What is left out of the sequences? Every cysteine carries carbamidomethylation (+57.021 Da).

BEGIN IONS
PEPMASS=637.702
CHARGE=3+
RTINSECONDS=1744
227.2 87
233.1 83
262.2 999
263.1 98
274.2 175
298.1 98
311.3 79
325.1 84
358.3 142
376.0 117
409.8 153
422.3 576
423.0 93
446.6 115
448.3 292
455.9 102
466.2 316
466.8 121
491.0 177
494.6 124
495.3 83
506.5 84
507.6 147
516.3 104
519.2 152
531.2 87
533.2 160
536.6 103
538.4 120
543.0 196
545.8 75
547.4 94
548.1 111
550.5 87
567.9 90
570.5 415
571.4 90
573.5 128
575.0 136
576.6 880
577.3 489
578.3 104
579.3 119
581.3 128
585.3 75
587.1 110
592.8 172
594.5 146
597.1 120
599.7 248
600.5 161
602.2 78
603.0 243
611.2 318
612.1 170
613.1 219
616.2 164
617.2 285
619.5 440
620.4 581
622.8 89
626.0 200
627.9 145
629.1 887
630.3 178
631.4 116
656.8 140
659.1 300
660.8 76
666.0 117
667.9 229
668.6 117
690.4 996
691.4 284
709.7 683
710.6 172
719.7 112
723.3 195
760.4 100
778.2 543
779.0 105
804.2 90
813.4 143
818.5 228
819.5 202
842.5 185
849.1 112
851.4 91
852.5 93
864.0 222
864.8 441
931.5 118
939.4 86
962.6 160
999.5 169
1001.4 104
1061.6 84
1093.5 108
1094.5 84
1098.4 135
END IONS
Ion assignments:
448.3 → y4
577.3 → y5 +E
690.4 → y6 +L
931.5 → y8 +IK
666.0 → y12^2
709.7 → y13^2 +S
778.2 → y14^2 +H
813.4 → y15^2 +A
864.0 → y16^2 +T
576.6 → y16^3
581.3 → b6
851.4 → b9 +AAK
491.0 → b10^2 +E
1093.5 → b11 +I
547.4 → b11^2
611.2 → b12^2 +K
667.9 → b13^2 +L
602.2 → b12-H2O^2
659.1 → b13-H2O^2
466.2 → y8^2 or a5
818.5 → y7 or b16^2
578.3 → y5 iso1
691.4 → y6 iso1
1094.5 → b11 iso1
Plausible peptides:
1. LATAHSAAKEIKLETATR 0.99
Formula: C82H143N25O27
Backbone bonds with an ion: 11 of 17
Precursor neutral mass: 1910.084 Da
Order not fixed by the main ion series: L1-A2, A7-K9, T15-R18

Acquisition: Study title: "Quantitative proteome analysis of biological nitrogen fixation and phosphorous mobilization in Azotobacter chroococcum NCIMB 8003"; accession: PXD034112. The sample was digested using trypsin. Tandem mass spectra were obtained on Orbitrap Fusion by means of CID fragmentation. Fragment tolerance: 0.5 m/z.